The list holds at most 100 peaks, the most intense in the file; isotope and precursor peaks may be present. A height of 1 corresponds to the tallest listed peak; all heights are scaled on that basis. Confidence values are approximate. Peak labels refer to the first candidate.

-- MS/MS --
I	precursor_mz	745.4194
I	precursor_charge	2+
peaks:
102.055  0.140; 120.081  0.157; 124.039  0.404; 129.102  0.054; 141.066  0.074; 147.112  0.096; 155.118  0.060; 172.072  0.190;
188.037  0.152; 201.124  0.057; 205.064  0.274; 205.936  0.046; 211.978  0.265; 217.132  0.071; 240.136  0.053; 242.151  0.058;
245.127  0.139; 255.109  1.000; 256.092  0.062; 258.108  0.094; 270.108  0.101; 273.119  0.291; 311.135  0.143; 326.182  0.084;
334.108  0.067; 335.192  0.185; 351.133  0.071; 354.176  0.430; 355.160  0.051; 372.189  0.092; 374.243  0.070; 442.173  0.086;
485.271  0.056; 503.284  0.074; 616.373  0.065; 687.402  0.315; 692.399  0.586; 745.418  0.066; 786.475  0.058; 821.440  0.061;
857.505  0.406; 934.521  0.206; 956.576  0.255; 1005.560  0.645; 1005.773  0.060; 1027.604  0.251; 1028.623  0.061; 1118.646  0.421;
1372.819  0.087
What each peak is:
| m/z | ion |
|---|---|
| 102.055 | immonium E |
| 120.081 | immonium F |
| 129.102 | y1-H2O+ |
| 147.112 | y1+ |
| 172.072 | b2+ |
| 201.124 | internal-TV |
| 245.127 | a3+ |
| 255.109 | b3-H2O+ |
| 256.092 | b3-NH3+ |
| 273.119 | b3+ |
| 335.192 | y3+ |
| 354.176 | b4-H2O+ |
| 355.160 | b4-NH3+ |
| 372.189 | b4+ |
| 485.271 | b5+ |
| 503.284 | y9++ |
| 692.399 | y6+ |
| 745.418 | precursor++ |
| 821.440 | y7+ |
| 934.521 | y8+ |
| 1005.560 | y9+ |
| 1118.646 | y10+ |
Top candidate: NGTVIALEPFISTK
Match confidence: 0.99
Modifications: none
Molecular formula: C68H112N16O21
Theoretical neutral mass: 1488.8188 Da
Precursor mass error: +3.7 ppm
Explained intensity: 58%
Species: Bacillus subtilis
Residues the ladder does not order: N1-G2, P9-I11, S12-T13

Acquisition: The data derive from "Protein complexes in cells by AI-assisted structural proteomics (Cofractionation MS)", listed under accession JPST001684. The sample was taken from Bacillus subtilis subsp. subtilis str. 168. The digest was prepared with trypsin. The experiment used Q Exactive as its mass spectrometer.